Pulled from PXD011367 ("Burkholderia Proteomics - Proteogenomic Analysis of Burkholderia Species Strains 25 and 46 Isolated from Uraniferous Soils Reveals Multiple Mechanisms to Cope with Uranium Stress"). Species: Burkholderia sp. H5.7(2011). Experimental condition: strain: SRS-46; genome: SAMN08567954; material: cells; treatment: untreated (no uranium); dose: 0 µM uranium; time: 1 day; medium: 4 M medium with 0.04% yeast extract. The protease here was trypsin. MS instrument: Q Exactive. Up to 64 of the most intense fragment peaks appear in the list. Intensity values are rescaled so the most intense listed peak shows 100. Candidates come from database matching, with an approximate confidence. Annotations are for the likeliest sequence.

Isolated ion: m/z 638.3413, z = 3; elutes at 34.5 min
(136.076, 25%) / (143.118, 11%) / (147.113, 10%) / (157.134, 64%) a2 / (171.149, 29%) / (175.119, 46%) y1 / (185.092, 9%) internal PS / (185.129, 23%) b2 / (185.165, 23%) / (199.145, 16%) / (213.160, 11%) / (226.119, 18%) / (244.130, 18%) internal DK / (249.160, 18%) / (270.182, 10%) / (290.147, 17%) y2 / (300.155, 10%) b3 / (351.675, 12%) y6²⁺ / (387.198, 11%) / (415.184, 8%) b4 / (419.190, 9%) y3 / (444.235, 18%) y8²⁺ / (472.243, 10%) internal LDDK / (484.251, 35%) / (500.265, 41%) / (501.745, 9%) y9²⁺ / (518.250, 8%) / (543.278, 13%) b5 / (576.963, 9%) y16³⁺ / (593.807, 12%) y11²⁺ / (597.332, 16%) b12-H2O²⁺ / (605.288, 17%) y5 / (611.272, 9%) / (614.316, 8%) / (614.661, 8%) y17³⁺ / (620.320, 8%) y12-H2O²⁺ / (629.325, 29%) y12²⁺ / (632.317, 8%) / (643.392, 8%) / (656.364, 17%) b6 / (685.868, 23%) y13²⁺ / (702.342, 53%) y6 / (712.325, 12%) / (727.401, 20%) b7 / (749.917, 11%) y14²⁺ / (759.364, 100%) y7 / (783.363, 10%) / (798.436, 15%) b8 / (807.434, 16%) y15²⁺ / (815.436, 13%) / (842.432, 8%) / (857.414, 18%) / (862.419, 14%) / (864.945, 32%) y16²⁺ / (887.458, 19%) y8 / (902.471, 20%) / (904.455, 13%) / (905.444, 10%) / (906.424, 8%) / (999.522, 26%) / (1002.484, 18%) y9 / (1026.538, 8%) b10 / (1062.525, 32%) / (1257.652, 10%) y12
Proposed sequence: ALDDKLAALN[+0.9840]KGPSVEDR (0.99)
Modifications: deamidation on N10
Matched intensity: 59%
Backbone bonds with an ion: 16 of 17
Measured neutral mass: 1912.002 Da
Order not fixed by the main ion series: S14-V15